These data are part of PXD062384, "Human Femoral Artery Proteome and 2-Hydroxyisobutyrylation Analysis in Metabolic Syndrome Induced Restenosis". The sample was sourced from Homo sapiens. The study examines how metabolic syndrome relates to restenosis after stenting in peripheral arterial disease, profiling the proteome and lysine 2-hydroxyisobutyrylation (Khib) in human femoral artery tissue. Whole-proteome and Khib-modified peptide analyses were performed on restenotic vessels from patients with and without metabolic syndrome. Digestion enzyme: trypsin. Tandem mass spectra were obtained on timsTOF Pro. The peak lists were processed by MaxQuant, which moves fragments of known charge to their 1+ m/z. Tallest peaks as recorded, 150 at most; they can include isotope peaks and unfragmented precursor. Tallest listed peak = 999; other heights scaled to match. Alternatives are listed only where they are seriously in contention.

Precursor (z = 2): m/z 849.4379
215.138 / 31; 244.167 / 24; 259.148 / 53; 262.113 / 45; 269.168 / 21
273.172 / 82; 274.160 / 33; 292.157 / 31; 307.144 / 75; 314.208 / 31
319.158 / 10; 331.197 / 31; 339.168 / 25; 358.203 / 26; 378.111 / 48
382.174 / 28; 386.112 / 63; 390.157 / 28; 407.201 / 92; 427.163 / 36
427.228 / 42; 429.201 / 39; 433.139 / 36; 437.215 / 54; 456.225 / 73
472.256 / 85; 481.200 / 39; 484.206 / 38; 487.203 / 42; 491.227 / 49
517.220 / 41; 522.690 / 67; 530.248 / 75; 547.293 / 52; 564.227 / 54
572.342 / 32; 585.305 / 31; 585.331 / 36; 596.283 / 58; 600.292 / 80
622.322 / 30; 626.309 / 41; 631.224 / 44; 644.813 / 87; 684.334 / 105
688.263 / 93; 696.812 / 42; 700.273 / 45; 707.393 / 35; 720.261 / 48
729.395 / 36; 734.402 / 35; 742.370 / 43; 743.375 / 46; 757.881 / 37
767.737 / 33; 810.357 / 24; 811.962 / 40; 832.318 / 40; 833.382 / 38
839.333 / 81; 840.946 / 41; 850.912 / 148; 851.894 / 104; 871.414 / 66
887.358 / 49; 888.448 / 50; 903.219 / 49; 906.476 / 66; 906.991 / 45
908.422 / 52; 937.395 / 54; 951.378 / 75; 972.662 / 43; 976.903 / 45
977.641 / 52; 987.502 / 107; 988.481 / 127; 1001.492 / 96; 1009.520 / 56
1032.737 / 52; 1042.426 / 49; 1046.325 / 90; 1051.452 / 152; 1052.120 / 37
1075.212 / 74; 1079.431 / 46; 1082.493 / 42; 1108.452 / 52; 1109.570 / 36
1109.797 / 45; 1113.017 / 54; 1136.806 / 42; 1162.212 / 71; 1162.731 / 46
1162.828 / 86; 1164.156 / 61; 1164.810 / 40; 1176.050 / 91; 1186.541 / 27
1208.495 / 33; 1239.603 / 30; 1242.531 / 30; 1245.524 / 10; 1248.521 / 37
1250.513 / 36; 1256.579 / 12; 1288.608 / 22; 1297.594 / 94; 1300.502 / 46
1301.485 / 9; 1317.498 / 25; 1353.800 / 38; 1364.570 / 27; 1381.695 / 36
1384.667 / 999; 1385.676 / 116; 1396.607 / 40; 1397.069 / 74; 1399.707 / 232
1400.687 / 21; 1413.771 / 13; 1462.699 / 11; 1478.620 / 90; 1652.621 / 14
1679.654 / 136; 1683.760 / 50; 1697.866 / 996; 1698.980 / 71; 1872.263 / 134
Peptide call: TLVPHYC[Carbamidomethyl]ELVGANPK [90%]
Error: +0.3 ppm | Source protein: N-terminal kinase-like protein (SCYL1, Q96KG9)
Matched peaks:
- b(2), 215.138
- y(2), 244.167
- b(3), 314.208
- y(3), 358.203
- y(6), 585.331
- b(11)-H2O²⁺, 626.309
- y(13)²⁺, 742.370
- b(7), 871.414
- y(9), 987.502
- y(12), 1384.667
- y(12)+i, 1385.676
- precursor, 1697.866